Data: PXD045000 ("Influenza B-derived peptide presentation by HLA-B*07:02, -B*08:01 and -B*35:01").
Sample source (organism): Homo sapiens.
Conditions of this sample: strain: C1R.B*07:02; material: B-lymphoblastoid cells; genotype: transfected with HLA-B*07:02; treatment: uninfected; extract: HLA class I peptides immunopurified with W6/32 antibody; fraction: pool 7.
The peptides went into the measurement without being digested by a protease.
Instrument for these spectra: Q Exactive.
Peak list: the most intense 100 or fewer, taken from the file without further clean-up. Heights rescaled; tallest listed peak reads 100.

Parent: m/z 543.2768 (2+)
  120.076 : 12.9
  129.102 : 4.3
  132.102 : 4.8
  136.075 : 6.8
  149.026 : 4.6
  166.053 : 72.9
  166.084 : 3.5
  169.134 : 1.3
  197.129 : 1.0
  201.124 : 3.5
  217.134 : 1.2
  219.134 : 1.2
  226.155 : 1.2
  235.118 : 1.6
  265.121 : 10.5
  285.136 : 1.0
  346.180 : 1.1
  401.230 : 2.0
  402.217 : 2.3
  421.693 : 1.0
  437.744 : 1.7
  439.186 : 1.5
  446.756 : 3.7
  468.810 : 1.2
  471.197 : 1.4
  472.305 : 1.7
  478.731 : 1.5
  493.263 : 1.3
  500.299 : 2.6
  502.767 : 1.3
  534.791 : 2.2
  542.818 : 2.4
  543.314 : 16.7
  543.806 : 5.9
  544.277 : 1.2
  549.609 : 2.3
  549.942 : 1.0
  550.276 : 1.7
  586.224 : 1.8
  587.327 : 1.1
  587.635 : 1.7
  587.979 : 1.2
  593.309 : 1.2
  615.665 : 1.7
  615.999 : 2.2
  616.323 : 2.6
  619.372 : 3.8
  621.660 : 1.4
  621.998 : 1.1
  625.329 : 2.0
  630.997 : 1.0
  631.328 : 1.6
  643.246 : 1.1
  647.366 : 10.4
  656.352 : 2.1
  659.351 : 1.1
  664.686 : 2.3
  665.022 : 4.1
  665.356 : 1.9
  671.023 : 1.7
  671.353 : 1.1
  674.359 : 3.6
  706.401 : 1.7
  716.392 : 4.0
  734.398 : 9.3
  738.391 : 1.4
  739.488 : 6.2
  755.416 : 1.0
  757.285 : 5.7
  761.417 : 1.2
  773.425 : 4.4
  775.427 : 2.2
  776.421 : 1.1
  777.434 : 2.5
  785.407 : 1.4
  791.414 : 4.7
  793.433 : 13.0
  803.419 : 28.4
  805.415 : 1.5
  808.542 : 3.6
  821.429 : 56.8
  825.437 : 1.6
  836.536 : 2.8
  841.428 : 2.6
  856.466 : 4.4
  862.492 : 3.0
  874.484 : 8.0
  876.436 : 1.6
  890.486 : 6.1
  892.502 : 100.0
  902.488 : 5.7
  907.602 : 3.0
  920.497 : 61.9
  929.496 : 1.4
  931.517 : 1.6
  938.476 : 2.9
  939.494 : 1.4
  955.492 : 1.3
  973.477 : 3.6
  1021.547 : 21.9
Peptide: FPRVFSSVM(+15.99)
P(correct): 99%
Competing matches: none close
Modifications: oxidation on M9; Molecular formula: C50H76N12O13S; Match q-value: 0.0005; Source protein: Coiled-coil domain-containing protein R3HCC1L (R3HCC1L, Q7Z5L2); Position in protein: 220-228; Protein's organism: Homo sapiens; Measured neutral mass: 1084.539 Da; Order taken from the database: none
Annotated peaks: 166.053 (y1); 265.121 (y2); 439.186 (y4); 841.428 (y7); 938.476 (y8); 401.230 (b3); 500.299 (b4); 647.366 (b5); 734.398 (b6); 821.429 (b7); 920.497 (b8); 201.124 (y2-CH4SO); 874.484 (y8-CH4SO); 716.392 (b6-H2O); 803.419 (b7-H2O); 402.217 (b7-H2O^2+); 902.488 (b8-H2O); 217.134 (a2); 472.305 (a4); 619.372 (a5); 706.401 (a6); 793.433 (a7); 892.502 (a8); 587.327 (int(PRVFS)); 674.359 (int(PRVFSS))